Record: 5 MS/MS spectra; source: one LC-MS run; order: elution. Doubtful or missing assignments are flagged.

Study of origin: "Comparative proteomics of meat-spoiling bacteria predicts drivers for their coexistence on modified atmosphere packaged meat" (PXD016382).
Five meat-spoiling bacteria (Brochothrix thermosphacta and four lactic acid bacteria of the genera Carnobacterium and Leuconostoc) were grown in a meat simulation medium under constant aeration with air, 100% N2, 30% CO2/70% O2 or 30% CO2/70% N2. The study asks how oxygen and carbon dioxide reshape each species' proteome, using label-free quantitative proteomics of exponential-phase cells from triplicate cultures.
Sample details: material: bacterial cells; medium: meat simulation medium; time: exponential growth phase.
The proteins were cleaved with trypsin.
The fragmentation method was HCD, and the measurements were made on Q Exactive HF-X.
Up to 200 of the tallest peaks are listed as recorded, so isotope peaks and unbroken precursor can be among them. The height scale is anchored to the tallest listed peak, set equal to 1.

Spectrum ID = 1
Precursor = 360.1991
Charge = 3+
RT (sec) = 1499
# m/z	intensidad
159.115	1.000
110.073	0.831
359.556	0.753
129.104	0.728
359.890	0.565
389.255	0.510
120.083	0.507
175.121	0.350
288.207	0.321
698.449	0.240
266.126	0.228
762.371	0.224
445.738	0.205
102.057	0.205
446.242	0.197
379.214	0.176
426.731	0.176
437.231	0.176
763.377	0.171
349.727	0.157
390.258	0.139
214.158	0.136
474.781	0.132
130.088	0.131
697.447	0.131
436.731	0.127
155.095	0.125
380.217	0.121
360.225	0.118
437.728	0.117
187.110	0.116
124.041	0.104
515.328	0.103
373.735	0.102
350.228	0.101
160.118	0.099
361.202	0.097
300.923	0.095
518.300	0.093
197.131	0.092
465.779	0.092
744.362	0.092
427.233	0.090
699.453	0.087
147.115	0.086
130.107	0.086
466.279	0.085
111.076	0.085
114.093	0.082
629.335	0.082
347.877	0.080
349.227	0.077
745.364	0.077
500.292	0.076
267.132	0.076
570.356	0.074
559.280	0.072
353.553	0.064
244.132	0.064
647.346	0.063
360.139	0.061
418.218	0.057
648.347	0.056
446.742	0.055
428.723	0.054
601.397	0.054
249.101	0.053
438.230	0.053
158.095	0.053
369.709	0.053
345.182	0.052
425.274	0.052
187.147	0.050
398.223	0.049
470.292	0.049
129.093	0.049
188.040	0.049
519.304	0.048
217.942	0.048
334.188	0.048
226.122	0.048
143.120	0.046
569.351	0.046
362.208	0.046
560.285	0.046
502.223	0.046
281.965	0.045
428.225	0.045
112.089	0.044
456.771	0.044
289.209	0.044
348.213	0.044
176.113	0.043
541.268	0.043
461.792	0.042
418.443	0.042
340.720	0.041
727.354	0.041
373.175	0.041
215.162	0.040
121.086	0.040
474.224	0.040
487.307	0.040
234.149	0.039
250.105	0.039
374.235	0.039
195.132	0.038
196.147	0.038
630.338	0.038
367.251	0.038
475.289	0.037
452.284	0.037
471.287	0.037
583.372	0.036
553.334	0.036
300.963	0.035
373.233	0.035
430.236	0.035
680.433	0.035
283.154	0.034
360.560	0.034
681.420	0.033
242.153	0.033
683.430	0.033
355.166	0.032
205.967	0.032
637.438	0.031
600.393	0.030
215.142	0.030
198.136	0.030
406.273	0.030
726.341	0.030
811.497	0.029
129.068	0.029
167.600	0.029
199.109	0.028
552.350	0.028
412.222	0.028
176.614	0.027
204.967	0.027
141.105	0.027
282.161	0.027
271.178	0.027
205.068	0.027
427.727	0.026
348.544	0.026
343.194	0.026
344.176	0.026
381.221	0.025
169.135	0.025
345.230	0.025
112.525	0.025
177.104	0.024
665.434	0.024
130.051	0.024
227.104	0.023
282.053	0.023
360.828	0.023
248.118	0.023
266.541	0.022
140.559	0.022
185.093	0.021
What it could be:
1. SVKDEETIR as its M+2 isotope (confidence 99%)
From protein: Gfo/Idh/MocA family oxidoreductase (RAK27_04120, A0AAW9JN43)
Order taken from the database: S1-V2
Identified fragments:
- 175.121: y1+
- 288.207: y2+
- 389.255: y3+
- 195.132: y3++
- 518.300: y4+
- 647.346: y5+
- 762.371: y6+
- 445.738: y7++
- 187.110: b2+
- 430.236: b4+
- 559.280: b5+
- 158.095: y1-NH3+
- 271.178: y2-NH3+
- 500.292: y4-H2O+
- 629.335: y5-H2O+
- 744.362: y6-H2O+
- 373.175: y6-NH3++
- 436.731: y7-H2O++
- 412.222: b4-H2O+
- 541.268: b5-H2O+
- 159.115: a2+
- 502.223: int(KDEE)
- 102.057: E immonium
- 112.089: R-NH3 immonium
- 160.118: a2+ 13C
- 289.209: y2+ 13C
- 390.258: y3+ 13C
- 437.231: y7-H2O++ 13C
- 446.242: y7++ 13C
- 446.742: y7++ 13C2
- 519.304: y4+ 13C
- 560.285: b5+ 13C
- 630.338: y5-H2O+ 13C
- 648.347: y5+ 13C
- 745.364: y6-H2O+ 13C
- 763.377: y6+ 13C

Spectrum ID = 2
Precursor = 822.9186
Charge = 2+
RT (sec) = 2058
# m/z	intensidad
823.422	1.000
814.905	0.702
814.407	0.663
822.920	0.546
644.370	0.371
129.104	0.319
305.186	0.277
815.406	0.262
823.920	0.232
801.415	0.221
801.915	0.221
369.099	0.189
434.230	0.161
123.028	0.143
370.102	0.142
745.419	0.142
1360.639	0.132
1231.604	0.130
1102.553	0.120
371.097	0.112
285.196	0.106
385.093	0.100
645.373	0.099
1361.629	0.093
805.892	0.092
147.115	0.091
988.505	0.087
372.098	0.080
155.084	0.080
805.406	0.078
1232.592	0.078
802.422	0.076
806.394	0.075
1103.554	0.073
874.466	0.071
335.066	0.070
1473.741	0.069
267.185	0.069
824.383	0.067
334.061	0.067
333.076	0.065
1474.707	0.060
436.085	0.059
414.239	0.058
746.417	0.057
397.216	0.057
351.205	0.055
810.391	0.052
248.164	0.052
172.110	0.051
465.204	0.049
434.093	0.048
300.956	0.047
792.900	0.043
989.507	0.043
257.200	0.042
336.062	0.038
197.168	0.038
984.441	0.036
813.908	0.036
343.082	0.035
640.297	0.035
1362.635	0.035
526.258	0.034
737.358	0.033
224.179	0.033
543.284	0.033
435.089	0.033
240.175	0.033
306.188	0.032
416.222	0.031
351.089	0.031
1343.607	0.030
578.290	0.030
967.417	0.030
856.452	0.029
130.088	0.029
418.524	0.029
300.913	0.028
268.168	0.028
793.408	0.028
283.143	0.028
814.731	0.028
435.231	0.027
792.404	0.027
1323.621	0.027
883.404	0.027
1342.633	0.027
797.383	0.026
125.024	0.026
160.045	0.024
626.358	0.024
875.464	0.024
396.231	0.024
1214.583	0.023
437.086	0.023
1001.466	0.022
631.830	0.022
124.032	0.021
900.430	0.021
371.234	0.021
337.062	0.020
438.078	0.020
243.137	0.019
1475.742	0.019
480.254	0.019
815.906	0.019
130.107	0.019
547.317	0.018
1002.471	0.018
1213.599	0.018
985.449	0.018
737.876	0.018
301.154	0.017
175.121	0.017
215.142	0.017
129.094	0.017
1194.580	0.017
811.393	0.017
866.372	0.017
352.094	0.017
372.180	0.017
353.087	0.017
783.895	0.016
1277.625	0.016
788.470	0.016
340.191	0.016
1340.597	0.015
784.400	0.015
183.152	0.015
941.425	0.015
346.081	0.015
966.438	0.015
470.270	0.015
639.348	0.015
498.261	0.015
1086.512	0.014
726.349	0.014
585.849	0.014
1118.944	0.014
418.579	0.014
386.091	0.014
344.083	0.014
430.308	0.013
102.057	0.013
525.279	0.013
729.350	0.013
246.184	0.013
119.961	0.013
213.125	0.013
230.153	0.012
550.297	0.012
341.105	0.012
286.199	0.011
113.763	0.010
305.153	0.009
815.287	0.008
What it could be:
1. (carb)-KIEENNETPIEGTK (confidence 90%)
From protein: Peptidoglycan hydrolase (RAK27_15350, A0AAW9KA68)
Order taken from the database: none
Identified fragments:
- 147.115: y1+
- 248.164: y2+
- 305.186: y3+
- 434.230: y4+
- 547.317: y5+
- 644.370: y6+
- 745.419: y7+
- 874.466: y8+
- 988.505: y9+
- 1102.553: y10+
- 1231.604: y11+
- 1360.639: y12+
- 172.110: b1+
- 285.196: b2+
- 414.239: b3+
- 543.284: b4+
- 1001.466: b8+
- 129.104: y1-H2O+
- 130.088: y1-NH3+
- 230.153: y2-H2O+
- 416.222: y4-H2O+
- 626.358: y6-H2O+
- 856.452: y8-H2O+
- 1342.633: y12-H2O+
- 1343.607: y12-NH3+
- 267.185: b2-H2O+
- 268.168: b2-NH3+
- 396.231: b3-H2O+
- 397.216: b3-NH3+
- 525.279: b4-H2O+
- 526.258: b4-NH3+
- 640.297: b5-NH3+
- 984.441: b8-NH3+
- 1194.580: b10-NH3+
- 1323.621: b11-NH3+
- 257.200: a2+
- 813.908: parent-H2O++
- 814.407: parent-NH3++
- 822.920: parent++
- 215.142: int(IE-CO)
- 243.137: int(IE)
- 340.191: int(PIE)
- 372.180: int(IEE)
- 498.261: int(PIEGT)
- 102.057: E immonium
- 130.107: y1-H2O+ 13C
- 286.199: b2+ 13C
- 306.188: y3+ 13C
- 435.231: y4+ 13C
- 645.373: y6+ 13C
- 746.417: y7+ 13C
- 814.905: parent-NH3++ 13C
- 815.406: parent-NH3++ 13C2
- 815.906: parent-NH3++ 13C3
- 823.422: parent++ 13C
- 823.920: parent++ 13C2
- 875.464: y8+ 13C
- 985.449: b8-NH3+ 13C
- 989.507: y9+ 13C
- 1002.471: b8+ 13C
- 1103.554: y10+ 13C

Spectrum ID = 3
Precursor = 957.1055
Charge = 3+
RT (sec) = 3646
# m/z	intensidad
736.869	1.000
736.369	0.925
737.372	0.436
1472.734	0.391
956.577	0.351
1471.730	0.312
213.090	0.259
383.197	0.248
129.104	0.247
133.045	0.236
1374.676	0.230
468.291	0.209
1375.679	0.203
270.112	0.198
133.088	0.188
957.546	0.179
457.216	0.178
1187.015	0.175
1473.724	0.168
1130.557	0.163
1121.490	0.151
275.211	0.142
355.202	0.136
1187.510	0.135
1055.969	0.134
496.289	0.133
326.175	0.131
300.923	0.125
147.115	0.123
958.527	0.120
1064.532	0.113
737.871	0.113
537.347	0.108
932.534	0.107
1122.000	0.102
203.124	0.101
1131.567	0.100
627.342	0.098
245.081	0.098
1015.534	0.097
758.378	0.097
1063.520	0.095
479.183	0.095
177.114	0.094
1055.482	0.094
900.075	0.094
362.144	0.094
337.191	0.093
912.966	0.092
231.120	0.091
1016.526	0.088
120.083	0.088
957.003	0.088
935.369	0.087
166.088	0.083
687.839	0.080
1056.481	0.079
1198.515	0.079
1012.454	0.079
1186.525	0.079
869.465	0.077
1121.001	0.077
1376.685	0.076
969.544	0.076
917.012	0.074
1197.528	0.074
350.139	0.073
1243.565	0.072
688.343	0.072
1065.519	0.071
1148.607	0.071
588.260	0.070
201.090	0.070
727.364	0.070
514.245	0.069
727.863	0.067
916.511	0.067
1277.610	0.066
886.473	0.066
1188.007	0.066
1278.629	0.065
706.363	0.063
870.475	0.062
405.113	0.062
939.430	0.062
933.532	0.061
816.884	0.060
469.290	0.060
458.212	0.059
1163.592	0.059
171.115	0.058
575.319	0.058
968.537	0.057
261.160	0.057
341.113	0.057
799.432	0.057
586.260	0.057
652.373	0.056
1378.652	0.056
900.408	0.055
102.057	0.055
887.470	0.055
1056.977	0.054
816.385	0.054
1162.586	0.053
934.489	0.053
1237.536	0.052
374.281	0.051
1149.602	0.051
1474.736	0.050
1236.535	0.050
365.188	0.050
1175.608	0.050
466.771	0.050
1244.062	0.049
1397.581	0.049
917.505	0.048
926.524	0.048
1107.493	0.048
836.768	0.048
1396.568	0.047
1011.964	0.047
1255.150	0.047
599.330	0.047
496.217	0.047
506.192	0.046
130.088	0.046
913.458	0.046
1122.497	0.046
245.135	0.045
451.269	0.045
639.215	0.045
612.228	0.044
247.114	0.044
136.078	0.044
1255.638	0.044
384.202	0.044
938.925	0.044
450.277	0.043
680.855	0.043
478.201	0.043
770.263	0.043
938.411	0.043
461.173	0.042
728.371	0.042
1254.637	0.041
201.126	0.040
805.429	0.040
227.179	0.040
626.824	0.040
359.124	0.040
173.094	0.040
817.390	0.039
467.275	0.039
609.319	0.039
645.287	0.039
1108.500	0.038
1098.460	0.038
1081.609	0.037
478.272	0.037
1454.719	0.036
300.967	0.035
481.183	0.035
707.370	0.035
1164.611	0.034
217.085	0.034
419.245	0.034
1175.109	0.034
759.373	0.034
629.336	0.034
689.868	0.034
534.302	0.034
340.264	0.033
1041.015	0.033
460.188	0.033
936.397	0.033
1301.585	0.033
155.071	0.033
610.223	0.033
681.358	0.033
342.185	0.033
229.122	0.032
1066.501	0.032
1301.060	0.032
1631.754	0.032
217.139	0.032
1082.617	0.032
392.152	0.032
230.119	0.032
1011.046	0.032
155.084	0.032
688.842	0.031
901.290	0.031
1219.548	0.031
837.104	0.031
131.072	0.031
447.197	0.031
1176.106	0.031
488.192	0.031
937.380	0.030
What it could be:
1. LGPDIMMSFDEC(cam)PPFDESFDYVKK as its M+2 isotope (confidence 99%)
From protein: Queuine tRNA-ribosyltransferase (tgt, A0AAW9JUL5)
Order taken from the database: L1-G2, P3-D4, S18-F19
Identified fragments:
- 147.115: y1+
- 275.211: y2+
- 374.281: y3+
- 537.347: y4+
- 652.373: y5+
- 886.473: y7+
- 1015.534: y8+
- 1130.557: y9+
- 1277.610: y10+
- 1374.676: y11+
- 687.839: y11++
- 1471.730: y12+
- 736.369: y12++
- 1631.754: y13+
- 816.385: y13++
- 938.411: y15++
- 1011.964: y16++
- 1055.482: y17++
- 1121.001: y18++
- 1186.525: y19++
- 171.115: b2+
- 383.197: b4+
- 496.289: b5+
- 758.378: b7+
- 1107.493: b10+
- 1236.535: b11+
- 1396.568: b12+
- 129.104: y1-H2O+
- 130.088: y1-NH3+
- 1454.719: y12-NH3+
- 727.364: y12-H2O++
- 365.188: b4-H2O+
- 478.272: b5-H2O+
- 609.319: b6-H2O+
- 355.202: a4+
- 468.291: a5+
- 270.112: int(GPD)
- 326.175: int(PDI)
- 342.185: int(PPF)
- 350.139: int(SFD)
- 392.152: int(FDE)
- 405.113: int(DEC(cam))
- 457.216: int(PDIM)
- 479.183: int(SFDE)
- 481.183: int(MSFD)
- 586.260: int(PPFDE)
- 588.260: int(PDIMM)
- 102.057: E immonium
- 120.083: F immonium
- 133.045: C(cam) immonium
- 136.078: Y immonium
- 384.202: b4+ 13C
- 469.290: a5+ 13C
- 688.343: y11++ 13C
- 688.842: y11++ 13C2
- 727.863: y12-H2O++ 13C
- 728.371: y12-H2O++ 13C2
- 736.869: y12++ 13C
- 737.372: y12++ 13C2
- 737.871: y12++ 13C3
- 816.884: y13++ 13C
- 817.390: y13++ 13C2
- 887.470: y7+ 13C
- 1108.500: b10+ 13C
- 1131.567: y9+ 13C
- 1237.536: b11+ 13C
- 1375.679: y11+ 13C
- 1376.685: y11+ 13C2
- 1397.581: b12+ 13C
- 1472.734: y12+ 13C

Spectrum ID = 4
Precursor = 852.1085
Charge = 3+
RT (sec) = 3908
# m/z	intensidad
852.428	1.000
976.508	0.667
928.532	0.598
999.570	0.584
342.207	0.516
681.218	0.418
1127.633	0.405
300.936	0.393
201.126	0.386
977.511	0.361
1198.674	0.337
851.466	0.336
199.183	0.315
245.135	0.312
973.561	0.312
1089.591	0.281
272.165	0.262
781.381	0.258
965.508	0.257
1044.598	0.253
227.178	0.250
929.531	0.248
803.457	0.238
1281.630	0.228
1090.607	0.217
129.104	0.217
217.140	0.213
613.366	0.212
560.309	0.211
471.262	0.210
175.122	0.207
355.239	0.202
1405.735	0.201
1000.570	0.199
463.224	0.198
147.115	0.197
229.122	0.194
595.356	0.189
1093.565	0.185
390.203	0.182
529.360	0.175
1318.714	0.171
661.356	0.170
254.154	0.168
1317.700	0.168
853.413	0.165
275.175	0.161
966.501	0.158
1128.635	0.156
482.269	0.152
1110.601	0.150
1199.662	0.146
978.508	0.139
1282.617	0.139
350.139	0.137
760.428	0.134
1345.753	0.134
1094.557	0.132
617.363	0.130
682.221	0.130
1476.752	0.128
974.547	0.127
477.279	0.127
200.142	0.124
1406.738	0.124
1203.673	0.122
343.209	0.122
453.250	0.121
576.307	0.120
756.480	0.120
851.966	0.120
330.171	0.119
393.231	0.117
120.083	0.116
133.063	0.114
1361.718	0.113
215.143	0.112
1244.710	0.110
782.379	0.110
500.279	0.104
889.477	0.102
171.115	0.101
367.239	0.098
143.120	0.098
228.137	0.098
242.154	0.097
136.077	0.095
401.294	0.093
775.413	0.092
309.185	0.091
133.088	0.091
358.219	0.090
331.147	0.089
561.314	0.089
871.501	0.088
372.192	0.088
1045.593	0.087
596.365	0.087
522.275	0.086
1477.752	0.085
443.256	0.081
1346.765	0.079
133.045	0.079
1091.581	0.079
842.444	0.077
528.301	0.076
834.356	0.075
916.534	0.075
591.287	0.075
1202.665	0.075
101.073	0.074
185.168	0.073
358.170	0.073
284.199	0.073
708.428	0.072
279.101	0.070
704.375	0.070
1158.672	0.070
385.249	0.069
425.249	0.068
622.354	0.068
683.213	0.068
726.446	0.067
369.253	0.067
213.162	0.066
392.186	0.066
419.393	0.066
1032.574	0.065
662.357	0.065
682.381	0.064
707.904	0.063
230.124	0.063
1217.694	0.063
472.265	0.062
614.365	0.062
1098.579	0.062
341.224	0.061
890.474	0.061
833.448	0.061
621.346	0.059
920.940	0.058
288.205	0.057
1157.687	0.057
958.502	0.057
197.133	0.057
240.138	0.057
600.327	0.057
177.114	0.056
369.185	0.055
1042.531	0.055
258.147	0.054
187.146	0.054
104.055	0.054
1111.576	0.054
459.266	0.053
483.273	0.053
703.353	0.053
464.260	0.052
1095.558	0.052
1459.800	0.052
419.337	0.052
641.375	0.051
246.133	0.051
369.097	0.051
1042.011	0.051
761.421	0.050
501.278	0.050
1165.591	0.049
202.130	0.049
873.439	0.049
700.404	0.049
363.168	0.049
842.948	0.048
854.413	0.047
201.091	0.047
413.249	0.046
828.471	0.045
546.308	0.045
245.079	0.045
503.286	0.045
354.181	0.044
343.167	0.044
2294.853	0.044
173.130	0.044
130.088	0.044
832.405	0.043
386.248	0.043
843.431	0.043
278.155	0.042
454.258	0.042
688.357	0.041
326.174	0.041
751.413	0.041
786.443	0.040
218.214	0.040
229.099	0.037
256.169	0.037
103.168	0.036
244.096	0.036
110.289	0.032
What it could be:
1. ENKVPFLGIC(cam)LGMQLAC(cam)VEFAR as its M+2 isotope (confidence 85%)
Order taken from the database: E1-N2, P5-L7, I9-L11, G12-M13, L15-A16, F20-A21
Identified fragments:
- 175.122: y1+
- 393.231: y3+
- 522.275: y4+
- 621.346: y5+
- 781.381: y6+
- 965.508: y8+
- 1093.565: y9+
- 1281.630: y11+
- 244.096: b2+
- 372.192: b3+
- 471.262: b4+
- 828.471: b7+
- 443.256: b8++
- 354.181: b3-H2O+
- 453.250: b4-H2O+
- 842.444: b15-NH3++
- 101.073: Q immonium
- 104.055: M immonium
- 120.083: F immonium
- 133.045: C(cam) immonium
- 472.265: b4+ 13C
- 622.354: y5+ 13C
- 782.379: y6+ 13C
- 842.948: b15-NH3++ 13C

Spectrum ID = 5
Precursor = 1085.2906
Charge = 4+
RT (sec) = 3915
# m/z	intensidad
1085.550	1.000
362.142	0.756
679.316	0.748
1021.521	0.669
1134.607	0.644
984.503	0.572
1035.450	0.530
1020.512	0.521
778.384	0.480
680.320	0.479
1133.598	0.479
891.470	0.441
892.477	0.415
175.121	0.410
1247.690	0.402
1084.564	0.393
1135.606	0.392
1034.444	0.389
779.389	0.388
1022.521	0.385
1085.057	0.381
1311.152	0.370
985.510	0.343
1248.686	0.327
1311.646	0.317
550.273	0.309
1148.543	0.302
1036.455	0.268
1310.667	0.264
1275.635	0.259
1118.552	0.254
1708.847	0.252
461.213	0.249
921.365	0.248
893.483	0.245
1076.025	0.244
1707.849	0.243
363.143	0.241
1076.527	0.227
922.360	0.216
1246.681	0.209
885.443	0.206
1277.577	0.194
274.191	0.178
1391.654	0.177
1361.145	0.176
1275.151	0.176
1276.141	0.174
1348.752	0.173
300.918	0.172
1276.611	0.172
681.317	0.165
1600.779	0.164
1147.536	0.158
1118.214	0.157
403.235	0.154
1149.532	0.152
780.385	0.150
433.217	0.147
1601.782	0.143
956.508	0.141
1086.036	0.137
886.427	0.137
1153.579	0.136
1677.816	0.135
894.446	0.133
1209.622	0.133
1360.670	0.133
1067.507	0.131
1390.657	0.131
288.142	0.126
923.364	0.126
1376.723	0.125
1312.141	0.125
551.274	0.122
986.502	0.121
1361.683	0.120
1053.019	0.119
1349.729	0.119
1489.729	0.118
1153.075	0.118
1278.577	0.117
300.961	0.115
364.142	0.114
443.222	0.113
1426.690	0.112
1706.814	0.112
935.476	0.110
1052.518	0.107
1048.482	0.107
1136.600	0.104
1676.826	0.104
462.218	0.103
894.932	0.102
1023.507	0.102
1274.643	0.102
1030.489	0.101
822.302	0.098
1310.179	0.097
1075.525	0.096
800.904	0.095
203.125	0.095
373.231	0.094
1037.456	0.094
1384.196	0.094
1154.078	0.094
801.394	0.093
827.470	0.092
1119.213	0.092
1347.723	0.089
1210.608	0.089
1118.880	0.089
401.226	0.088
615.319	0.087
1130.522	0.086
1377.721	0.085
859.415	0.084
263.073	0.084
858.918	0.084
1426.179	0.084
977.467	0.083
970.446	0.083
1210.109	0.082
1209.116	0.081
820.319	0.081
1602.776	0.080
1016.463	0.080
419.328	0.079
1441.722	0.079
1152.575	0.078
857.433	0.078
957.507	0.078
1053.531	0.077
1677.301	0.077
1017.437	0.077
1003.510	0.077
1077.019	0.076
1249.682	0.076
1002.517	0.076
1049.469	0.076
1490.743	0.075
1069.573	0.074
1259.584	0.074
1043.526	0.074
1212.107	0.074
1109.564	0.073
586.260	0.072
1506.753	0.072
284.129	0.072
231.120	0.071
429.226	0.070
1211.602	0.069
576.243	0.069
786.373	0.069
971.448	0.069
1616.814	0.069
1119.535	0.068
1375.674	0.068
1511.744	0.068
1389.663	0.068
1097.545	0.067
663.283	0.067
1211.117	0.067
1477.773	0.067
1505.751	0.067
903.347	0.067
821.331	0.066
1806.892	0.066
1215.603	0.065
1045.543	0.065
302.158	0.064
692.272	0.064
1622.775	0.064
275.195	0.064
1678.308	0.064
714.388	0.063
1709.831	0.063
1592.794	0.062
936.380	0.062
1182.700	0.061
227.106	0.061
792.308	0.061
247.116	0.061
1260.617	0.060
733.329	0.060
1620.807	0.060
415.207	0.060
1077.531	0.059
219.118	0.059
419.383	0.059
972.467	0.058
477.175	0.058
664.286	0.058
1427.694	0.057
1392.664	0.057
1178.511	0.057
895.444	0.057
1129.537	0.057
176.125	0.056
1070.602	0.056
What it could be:
1. AMSDRPQVVPEGSTNFAMISQFVEIPKDMVFTEEYSVR as its M+3 isotope (confidence 75%)
2. AMSDRPQVVPEGSTN(deam)FAMISQFVEIPKDMVFTEEYSVR as its M+2 isotope (confidence 10%)
The extra dalton could be deamidation or an isotope peak.
From protein: Oleate hydratase (RAK27_11635, A0AAW9K542)
Identified fragments (top candidate):
- 175.121: y1+
- 274.191: y2+
- 1030.489: y8+
- 1260.617: y10+
- 1600.779: y13+
- 800.904: y13++
- 857.433: y14++
- 1152.575: y19++
- 1209.116: y20++
- 1274.643: y21++
- 1310.179: y22++
- 1023.507: y26+++
- 786.373: b7+
- 885.443: b8+
- 443.222: b8++
- 984.503: b9+
- 858.918: b16++
- 894.446: b17++
- 433.217: y7-H2O++
- 679.316: y11-H2O++
- 956.508: a9+
- 176.125: y1+ 13C
- 275.195: y2+ 13C
- 859.415: b16++ 13C
- 957.507: a9+ 13C
- 985.510: b9+ 13C
- 1153.075: y19++ 13C
- 1153.579: y19++ 13C2
- 1154.078: y19++ 13C3
- 1209.622: y20++ 13C
- 1275.151: y21++ 13C
- 1601.782: y13+ 13C
- 1602.776: y13+ 13C2